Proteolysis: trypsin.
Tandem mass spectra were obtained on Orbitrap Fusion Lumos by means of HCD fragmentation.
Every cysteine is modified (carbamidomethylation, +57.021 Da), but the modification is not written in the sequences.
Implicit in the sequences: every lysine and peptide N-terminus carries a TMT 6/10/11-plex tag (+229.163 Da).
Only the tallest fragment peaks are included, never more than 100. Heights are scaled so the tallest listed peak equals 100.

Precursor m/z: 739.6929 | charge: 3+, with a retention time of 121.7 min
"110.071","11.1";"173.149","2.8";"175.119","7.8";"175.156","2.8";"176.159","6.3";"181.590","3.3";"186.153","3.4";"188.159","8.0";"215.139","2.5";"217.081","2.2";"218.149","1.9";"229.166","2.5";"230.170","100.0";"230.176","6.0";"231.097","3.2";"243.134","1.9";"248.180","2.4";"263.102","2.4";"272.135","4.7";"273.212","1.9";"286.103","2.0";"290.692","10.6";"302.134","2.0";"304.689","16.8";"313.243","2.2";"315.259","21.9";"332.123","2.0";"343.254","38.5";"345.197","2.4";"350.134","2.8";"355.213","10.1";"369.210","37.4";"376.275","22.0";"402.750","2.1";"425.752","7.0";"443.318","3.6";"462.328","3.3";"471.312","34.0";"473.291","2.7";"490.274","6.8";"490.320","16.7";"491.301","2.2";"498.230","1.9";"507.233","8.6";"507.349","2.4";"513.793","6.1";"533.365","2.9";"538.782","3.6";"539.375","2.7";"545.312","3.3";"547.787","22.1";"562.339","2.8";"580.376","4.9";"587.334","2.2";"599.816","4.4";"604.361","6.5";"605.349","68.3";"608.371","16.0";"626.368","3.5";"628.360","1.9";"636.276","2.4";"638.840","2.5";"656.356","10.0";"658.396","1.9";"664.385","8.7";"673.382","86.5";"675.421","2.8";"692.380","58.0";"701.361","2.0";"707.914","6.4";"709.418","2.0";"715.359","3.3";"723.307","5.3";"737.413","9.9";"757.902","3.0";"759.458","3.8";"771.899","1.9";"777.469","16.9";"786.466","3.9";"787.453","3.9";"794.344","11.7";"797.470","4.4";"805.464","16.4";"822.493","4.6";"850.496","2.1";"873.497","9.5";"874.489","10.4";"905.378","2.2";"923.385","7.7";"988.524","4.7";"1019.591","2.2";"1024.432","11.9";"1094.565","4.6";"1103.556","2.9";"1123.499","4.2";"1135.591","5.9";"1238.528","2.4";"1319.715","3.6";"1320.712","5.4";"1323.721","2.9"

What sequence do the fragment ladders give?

From precursor m/z 739.6929 and charge 3+, the neutral mass comes to 2216.057 Da.

The y ladder begins at 19.018 (water plus a proton) and is read from the C-terminus:
y1 175.119: +156.101 = R
y? 507.233: +332.114 = a stretch that the mass alone does not identify
y? 636.276: +129.043 = E
y? 723.307: +87.031 = S
y? 794.344: +71.037 = A
y? 923.385: +129.041 = E
y? 1024.432: +101.047 = T
y? 1123.499: +99.067 = V
y? 1238.528: +115.029 = D
Intact peptide (MH+) less the final y ion: 978.54 = a stretch that the mass alone does not identify

The b series goes from the N-terminus, and its starting value is a proton (1.007):
b1 343.254: +342.247 = L/I with the terminal +229.16
b2 471.312: +128.058 = Q
b3 608.371: +137.059 = H
b4 737.413: +129.042 = E
b5 850.496: +113.083 = L/I
b7 1094.565: +244.069 = a gap that could be D + E, or M(+15.99) + P

The complement of y 1238.528 lies 129.05 from b 850.496: E

These steps get as far as LQHELEDVTEASE{332.114}R, leaving the gaps open. Each L may be isoleucine.

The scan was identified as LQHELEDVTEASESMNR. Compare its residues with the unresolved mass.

332.114 = SMN (calculated 332.115)
The peptide's calculated mass is 2216.058 Da.

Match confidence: 99%
Fragment ions: 175.119 y1, 507.233 y4, 636.276 y5, 723.307 y6, 794.344 y7, 923.385 y8, 1024.432 y9, 1123.499 y10, 1238.528 y11, 343.254 b1, 471.312 b2, 608.371 b3, 304.689 b3 2+, 737.413 b4, 369.210 b4 2+, 850.496 b5, 425.752 b5 2+, 490.274 b6 2+, 1094.565 b7, 547.787 b7 2+, 272.135 y2-NH3, 905.378 y8-H2O, 538.782 b7-H2O 2+, 638.840 b9-H2O 2+, 315.259 a1, 443.318 a2, 580.376 a3, 709.418 a4, 302.134 internal-TEA, 110.071 imm. H, 230.170 intact tag
Apparently also in the isolation window: DSLLRPDGDGSSLLADK (3+), giving 376.275 y1, 491.301 y2, 545.312 b3, 562.339 y3, 658.396 b4, 675.421 y4, 1019.591 y8